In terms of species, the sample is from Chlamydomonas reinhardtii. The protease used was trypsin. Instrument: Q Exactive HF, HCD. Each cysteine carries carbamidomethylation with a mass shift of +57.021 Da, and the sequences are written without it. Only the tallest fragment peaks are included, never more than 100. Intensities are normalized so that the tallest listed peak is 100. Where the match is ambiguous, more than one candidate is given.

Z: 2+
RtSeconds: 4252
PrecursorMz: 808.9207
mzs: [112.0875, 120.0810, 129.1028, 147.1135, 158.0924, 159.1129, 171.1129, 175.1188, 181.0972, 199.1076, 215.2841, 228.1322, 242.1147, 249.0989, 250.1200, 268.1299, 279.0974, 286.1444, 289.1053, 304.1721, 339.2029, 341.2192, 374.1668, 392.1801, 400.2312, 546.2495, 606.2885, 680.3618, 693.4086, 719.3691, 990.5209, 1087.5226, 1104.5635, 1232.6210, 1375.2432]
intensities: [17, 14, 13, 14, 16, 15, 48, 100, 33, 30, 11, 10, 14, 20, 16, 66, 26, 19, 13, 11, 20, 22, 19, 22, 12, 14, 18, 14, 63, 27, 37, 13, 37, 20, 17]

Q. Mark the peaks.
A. 175.1188: y1, 606.2885: y5, 719.3691: y6, 990.5209: y9, 1104.5635: y10, 1232.6210: y11, 199.1076: b2, 158.0924: y1-17, 374.1668: y3-17, 181.0972: b2-18, 268.1299: b3-18, 171.1129: a2, 228.1322: int VQ, 112.0875: Imm-R-17

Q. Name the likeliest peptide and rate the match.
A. PTSVQNGTILTNSER - 0.99